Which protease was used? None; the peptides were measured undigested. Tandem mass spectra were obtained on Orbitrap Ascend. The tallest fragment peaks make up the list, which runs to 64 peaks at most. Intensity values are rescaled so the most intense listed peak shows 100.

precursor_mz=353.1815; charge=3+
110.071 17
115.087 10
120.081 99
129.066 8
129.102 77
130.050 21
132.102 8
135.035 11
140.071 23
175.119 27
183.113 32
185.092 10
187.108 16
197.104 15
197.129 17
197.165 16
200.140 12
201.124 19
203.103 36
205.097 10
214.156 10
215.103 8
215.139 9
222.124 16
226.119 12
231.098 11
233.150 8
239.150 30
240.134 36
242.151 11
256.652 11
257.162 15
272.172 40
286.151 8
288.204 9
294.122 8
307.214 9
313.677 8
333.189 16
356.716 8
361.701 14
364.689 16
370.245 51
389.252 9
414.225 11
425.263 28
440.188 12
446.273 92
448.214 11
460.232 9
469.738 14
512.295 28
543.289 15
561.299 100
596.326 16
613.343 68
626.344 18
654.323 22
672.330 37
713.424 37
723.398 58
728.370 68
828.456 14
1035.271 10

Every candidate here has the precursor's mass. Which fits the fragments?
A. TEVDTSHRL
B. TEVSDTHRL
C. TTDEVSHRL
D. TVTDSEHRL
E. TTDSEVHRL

Answer: A
Matches (b and y ions) = 10 for A, 7 for B, 6 for C, 4 for D and 4 for E.

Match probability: 99%
Ion assignments: 110.071 immonium H, 132.102 y1, 203.103 a2, 231.098 b2, 256.652 y4^2, 288.204 y2, 364.689 y6^2, 414.225 y7^2, 425.263 y3, 469.738 y8-18^2, 512.295 y4, 613.343 y5, 728.370 y6
Probable second peptide in the scan: KQLEDGRTL, charge 3, m/z 353.87; its peaks: 233.150 y2, 257.162 b2, 370.245 b3, 389.252 y3, 446.273 y4, 561.299 y5